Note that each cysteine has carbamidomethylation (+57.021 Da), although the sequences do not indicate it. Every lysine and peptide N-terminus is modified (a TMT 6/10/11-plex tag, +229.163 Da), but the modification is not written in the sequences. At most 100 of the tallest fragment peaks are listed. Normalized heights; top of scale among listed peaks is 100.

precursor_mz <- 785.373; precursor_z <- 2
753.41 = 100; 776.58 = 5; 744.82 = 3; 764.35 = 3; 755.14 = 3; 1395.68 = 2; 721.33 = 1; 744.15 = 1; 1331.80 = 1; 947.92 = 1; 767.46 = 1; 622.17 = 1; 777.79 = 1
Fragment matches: 764.35 is b5, 1395.68 is b11, 776.58 is precursor-18^2
Possible identities:
* NMM[Oxidation]AASAMLNDR 50%
* NM[Oxidation]MAASAMLNDR 40%

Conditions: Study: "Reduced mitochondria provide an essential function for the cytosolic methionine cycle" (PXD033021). Sampled organism(s): Paratrimastix pyriformis. Sample details: material: cells; tmt channels: differential centrifugation subcellular fractions (LOPIT). The enzyme used for digestion was trypsin. Mass spectrometer: Orbitrap Fusion. Fragmentation method: CID. Expect fragment mass errors of up to 0.5 m/z.